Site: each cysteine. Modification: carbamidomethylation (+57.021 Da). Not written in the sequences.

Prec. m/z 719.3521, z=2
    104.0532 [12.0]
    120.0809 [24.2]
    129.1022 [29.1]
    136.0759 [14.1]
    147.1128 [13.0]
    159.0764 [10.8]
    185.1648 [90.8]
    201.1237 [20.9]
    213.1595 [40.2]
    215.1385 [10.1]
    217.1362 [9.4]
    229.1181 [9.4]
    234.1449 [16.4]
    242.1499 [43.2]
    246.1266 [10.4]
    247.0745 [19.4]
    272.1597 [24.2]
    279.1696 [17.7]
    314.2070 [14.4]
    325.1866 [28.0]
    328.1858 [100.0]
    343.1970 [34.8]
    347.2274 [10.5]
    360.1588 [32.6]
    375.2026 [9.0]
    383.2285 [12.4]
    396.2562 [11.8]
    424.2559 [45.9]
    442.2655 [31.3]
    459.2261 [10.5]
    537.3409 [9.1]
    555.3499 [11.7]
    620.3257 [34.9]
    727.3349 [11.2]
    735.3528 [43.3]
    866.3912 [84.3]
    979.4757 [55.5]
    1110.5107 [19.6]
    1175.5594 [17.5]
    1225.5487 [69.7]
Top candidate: VLDMLMDGSELSK
Est. probability: 99%
Lower-ranked matches: n/a
Modified residues: none
Chemical formula: C60H104N14O22S2
Calculated monoisotopic mass: 1436.6891 Da
Error: +0.4 ppm
Matched intensity: 64%
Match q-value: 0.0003
Observed mass: 1436.690 Da
Peaks accounted for:
    104.0532 [12.0] = imm(M)
    120.0809 [24.2] = ?
    129.1022 [29.1] = y1-H2O
    136.0759 [14.1] = ?
    147.1128 [13.0] = y1
    159.0764 [10.8] = ?
    185.1648 [90.8] = a2
    201.1237 [20.9] = LS internal
    213.1595 [40.2] = b2
    215.1385 [10.1] = ?
    217.1362 [9.4] = ?
    229.1181 [9.4] = LD internal
    234.1449 [16.4] = y2
    242.1499 [43.2] = ?
    246.1266 [10.4] = ?
    247.0745 [19.4] = DM internal
    272.1597 [24.2] = ?
    279.1696 [17.7] = ?
    314.2070 [14.4] = ?
    325.1866 [28.0] = ?
    328.1858 [100.0] = b3
    343.1970 [34.8] = ?
    347.2274 [10.5] = y3
    360.1588 [32.6] = LDM internal
    375.2026 [9.0] = ?
    383.2285 [12.4] = ?
    396.2562 [11.8] = ?
    424.2559 [45.9] = ?
    442.2655 [31.3] = ?
    459.2261 [10.5] = b4
    537.3409 [9.1] = ?
    555.3499 [11.7] = ?
    620.3257 [34.9] = y6
    727.3349 [11.2] = ?
    735.3528 [43.3] = y7
    866.3912 [84.3] = y8
    979.4757 [55.5] = y9
    1110.5107 [19.6] = y10
    1175.5594 [17.5] = ?
    1225.5487 [69.7] = y11

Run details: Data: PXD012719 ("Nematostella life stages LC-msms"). The sample is from Nematostella vectensis. Digestion was done with trypsin. MS used: Q Exactive. Peaks come from MaxQuant's processed lists, in which most multiply charged fragments are given as 1+.